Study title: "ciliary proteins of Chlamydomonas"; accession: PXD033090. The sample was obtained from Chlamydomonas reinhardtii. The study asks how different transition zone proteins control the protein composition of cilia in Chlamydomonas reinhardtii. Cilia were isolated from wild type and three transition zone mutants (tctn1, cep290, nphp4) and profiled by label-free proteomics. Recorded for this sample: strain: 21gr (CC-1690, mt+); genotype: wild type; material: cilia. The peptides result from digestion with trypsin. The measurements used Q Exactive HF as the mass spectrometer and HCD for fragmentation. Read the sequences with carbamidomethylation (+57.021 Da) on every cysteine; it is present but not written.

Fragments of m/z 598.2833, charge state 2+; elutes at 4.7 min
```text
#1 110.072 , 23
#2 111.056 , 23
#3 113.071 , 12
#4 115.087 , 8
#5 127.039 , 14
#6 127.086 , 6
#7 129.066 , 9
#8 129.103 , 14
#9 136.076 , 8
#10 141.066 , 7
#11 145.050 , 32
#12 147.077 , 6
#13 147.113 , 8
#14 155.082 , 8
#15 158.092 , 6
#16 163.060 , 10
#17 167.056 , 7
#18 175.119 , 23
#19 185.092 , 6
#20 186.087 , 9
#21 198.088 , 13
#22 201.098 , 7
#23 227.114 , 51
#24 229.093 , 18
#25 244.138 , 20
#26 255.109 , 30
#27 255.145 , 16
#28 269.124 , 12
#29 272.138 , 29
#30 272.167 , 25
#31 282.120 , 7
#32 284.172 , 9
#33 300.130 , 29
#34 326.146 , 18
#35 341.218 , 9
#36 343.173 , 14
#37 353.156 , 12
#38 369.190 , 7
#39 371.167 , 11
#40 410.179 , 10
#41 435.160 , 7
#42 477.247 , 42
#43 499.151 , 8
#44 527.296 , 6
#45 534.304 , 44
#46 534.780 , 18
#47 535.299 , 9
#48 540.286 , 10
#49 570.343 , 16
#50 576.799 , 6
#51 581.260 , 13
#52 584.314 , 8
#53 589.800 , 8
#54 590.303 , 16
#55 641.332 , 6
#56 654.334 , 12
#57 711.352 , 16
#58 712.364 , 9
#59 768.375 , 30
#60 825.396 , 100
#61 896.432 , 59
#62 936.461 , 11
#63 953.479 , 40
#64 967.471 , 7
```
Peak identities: 825.40 [y11]; 896.43 [y12]; 768.38 [y10]; 300.13 [b5]; 272.17 [y2]; 175.12 [y1]; 229.09 [b4]; 255.15 [y2-17]; 711.35 [y9]; 343.17 [a6]; 353.16 [b6-18]; 654.33 [y8]; 269.12 [internal GGGP]; 371.17 [b6]; 410.18 [b7-18]; 540.29 [y6]; 186.09 [internal GGA]; 201.10 [a4]; 369.19 [y4-17]; 967.47 [y13]; 282.12 [b5-18]; 158.09 [y1-17]
Proposed sequence: GGGGAAGGGGGPGGGPR (confidence 99%)
Molecular formula: C46H74N20O18; Theoretical neutral mass: 1194.5490 Da; Precursor mass error: +2.6 ppm; Explained intensity: 40%; Bonds covered: 9 of 16; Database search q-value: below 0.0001; Protein's organism: Chlamydomonas reinhardtii